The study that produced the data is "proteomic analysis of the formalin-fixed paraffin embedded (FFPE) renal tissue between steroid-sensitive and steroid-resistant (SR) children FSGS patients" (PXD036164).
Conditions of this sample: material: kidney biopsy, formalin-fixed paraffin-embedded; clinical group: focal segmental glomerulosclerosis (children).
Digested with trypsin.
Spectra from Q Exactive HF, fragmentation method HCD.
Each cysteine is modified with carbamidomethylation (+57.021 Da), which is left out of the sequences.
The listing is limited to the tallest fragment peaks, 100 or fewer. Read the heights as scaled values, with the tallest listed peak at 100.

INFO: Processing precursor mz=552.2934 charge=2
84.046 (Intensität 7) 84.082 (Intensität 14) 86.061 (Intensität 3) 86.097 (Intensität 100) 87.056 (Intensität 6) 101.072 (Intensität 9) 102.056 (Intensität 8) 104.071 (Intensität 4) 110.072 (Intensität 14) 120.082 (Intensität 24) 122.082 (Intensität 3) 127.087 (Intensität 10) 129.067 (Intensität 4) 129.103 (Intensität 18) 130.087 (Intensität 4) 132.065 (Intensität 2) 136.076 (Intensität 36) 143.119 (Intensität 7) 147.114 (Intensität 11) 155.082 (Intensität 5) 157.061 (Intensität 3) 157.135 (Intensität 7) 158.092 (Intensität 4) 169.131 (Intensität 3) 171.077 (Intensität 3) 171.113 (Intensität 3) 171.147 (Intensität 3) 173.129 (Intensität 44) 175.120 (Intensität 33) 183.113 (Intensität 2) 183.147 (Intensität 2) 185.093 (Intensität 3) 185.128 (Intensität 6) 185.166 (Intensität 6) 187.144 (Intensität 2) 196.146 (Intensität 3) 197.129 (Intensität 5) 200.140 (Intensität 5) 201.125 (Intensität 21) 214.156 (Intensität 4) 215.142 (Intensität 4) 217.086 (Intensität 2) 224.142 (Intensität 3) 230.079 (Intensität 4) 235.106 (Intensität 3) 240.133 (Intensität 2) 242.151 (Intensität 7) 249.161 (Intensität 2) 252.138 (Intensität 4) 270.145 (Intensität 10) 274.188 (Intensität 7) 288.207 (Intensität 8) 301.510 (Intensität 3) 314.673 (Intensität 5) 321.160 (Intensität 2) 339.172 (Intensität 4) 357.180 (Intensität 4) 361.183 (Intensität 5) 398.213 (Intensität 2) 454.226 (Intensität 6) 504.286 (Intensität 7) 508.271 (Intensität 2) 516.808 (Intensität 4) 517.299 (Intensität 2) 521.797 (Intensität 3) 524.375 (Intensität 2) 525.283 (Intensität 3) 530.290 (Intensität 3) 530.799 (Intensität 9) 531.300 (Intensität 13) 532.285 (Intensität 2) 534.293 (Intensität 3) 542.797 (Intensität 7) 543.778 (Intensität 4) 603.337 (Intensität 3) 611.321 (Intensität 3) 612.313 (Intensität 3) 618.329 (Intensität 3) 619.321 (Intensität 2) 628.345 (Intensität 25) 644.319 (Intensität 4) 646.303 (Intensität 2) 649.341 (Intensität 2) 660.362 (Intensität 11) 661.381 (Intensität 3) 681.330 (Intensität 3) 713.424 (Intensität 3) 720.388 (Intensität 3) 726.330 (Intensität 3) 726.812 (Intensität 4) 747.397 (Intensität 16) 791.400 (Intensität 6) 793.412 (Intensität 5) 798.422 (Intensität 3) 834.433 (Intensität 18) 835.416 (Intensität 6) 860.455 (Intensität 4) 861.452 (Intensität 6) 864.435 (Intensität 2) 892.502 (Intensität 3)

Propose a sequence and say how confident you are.
* [+27.9949]-QLSSGVSEIR [fairly high, 85%]

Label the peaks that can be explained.
175.12	y1
288.21	y2
504.29	y4
603.34	y5
660.36	y6
747.40	y7
834.43	y8
157.06	b1
270.15	b2
357.18	b3
158.09	y1-NH3
252.14	b2-H2O
339.17	b3-H2O
129.07	a1
242.15	a2
543.78	precursor-NH3^2
84.05	immonium E-H2O
86.10	immonium L/I
101.07	immonium Q
102.06	immonium E

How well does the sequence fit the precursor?
Theoretical m/z = 552.2882, thus error = +9.4 ppm.